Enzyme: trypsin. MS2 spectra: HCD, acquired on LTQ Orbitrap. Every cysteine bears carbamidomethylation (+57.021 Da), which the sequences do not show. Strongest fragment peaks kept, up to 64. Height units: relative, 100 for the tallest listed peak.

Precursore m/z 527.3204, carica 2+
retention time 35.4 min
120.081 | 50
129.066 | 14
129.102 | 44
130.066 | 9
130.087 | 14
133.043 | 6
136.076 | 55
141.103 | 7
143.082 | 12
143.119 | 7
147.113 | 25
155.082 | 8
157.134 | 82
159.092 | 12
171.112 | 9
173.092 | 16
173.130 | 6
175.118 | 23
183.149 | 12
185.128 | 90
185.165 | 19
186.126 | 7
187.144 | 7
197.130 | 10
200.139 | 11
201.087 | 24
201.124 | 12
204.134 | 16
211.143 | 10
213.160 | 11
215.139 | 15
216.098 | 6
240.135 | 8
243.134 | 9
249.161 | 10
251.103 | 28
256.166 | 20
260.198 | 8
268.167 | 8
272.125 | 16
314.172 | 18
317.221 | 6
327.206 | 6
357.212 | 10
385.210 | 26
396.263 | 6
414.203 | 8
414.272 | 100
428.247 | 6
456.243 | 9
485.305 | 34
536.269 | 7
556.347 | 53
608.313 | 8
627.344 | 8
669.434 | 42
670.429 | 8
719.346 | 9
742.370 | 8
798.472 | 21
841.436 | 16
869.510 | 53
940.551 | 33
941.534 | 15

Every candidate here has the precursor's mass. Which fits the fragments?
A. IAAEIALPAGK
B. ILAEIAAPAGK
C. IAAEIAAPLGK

It's C: IAAEIAAPLGK. Matched b and y ion counts: 11 for A, 3 for B and 13 for C.

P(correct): 0.99
Marked peaks: 147.11 (y1) | 204.13 (y2) | 317.22 (y3) | 414.27 (y4) | 485.31 (y5) | 556.35 (y6) | 669.43 (y7) | 798.47 (y8) | 869.51 (y9) | 940.55 (y10) | 185.13 (b2) | 256.17 (b3) | 385.21 (b4) | 129.10 (y1-H2O) | 130.09 (y1-NH3) | 186.13 (y2-H2O) | 396.26 (y4-H2O) | 157.13 (a2) | 357.21 (a4) | 143.08 (int(AA)) | 143.12 (int(LG-CO)) | 171.11 (int(LG)) | 173.09 (int(AE-CO)) | 183.15 (int(PL-CO)) | 201.09 (int(AE)) | 211.14 (int(PL)) | 215.14 (int(EI-CO)) | 240.14 (int(AAP)) | 243.13 (int(EI)) | 268.17 (int(PLG)) | 272.13 (int(AAE)) | 314.17 (int(AEI))